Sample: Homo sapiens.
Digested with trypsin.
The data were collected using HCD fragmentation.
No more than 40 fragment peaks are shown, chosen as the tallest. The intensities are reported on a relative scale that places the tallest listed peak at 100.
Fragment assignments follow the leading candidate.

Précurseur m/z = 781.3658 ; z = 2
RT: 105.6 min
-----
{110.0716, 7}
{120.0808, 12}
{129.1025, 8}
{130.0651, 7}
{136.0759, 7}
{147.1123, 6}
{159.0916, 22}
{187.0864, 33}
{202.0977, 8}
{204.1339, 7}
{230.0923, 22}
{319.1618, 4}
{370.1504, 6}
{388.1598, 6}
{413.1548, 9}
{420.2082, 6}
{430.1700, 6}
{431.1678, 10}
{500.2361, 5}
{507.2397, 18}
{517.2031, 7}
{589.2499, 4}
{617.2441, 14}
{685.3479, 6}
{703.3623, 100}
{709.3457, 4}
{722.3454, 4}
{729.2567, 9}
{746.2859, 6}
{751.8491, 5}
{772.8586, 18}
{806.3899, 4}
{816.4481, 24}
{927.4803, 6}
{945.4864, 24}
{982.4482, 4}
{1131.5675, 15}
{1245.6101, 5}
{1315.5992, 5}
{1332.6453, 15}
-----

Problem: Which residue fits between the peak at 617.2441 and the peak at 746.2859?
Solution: Here the gap is 129.0418, a match for glutamate (E) with its residue mass of 129.0426.

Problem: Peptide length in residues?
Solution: It contains 13 residues.

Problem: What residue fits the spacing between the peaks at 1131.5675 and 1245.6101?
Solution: That is a gap of 114.0426, so it matches asparagine (N) (residue mass 114.0429).

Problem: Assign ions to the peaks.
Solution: 129.1025 (y_1-H2O) | 147.1123 (y_1) | 159.0916 (immonium W) | 202.0977 (a_1) | 204.1339 (y_2) | 230.0923 (b_1) | 319.1618 (y_3) | 370.1504 (int. SNW-H2O) | 388.1598 (int. SNW) | 413.1548 (b_3-H2O) | 420.2082 (y_4) | 430.1700 (int. NWE) | 431.1678 (b_3) | 500.2361 (int. PVSTD) | 507.2397 (y_5) | 517.2031 (int. SNWE) | 589.2499 (a_4) | 617.2441 (b_4) | 685.3479 (y_7-H2O) | 703.3623 (y_7) | 729.2567 (b_5-NH3) | 746.2859 (b_5) | 772.8586 (prec-NH3++) | 816.4481 (y_8) | 927.4803 (y_9-H2O) | 945.4864 (y_9) | 1131.5675 (y_10) | 1245.6101 (y_11) | 1332.6453 (y_12)

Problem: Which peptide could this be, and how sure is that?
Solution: [Carbamyl]-WSNWEIPVSTDGK (99%)